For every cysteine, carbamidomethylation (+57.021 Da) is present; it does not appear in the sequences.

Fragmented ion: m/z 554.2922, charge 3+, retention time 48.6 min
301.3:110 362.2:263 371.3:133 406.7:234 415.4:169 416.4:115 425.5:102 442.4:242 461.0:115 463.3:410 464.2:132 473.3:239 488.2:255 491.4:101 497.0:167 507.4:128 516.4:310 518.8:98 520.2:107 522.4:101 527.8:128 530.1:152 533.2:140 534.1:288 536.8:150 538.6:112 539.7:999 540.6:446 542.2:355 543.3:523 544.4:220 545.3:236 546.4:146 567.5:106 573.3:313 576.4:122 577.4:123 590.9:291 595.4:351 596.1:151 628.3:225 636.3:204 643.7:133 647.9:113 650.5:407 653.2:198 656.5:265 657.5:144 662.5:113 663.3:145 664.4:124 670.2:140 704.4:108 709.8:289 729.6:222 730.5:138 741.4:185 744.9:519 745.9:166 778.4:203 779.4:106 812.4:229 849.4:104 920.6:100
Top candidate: IAEENAIAADSITGTGK, probability 50%; alternatively IAEENALAADSITGTGK, probability 50%
Precursor neutral mass: 1659.855 Da
Ions assigned, assuming the first: 362.2 is y4 | 406.7 is b8++ | 425.5 is y9++ | 442.4 is b9++ | 461.0 is y10++ | 463.3 is y5 | 464.2 is y5 isotope | 543.3 is b11++ | 576.4 is y6 | 628.3 is b6 | 650.5 is b13++ | 663.3 is y7 | 729.6 is b15++ | 741.4 is b7 | 778.4 is y8 | 779.4 is y8 isotope | 812.4 is b8 | 849.4 is y9 | 920.6 is y10

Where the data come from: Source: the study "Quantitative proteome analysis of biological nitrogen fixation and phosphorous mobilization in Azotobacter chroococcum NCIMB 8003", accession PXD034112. The sample: organism: Azotobacter chroococcum; strain: NCIMB 8003; material: cells. The enzyme used for digestion was trypsin. MS2 spectra: CID, acquired on Orbitrap Fusion. Fragment m/z values are accurate only to about 0.5.